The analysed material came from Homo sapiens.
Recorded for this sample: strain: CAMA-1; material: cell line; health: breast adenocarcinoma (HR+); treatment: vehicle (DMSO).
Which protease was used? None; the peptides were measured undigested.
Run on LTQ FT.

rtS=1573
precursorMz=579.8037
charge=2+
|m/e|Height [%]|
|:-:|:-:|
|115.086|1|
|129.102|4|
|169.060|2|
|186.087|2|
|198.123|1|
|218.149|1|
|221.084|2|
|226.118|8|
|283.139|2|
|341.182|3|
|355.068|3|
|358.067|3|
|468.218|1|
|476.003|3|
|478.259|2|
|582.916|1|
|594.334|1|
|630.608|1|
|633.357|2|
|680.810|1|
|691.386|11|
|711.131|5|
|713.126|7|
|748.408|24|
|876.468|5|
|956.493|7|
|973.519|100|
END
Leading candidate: GQPQGPPRPPQ, secure
Modifications: none; Molecular formula: C50H79N17O15; Mass error: -1.1 ppm; Backbone bonds with an ion: 6 of 10; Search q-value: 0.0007
Fragment annotation: b2-NH3 = 169.06; b2 = 186.09; y2-H2O = 226.12; b3 = 283.14; y3 = 341.18; b5 = 468.22; y5 = 594.33; y6 = 691.39; y7 = 748.41; y8 = 876.47; y9-NH3 = 956.49; y9 = 973.52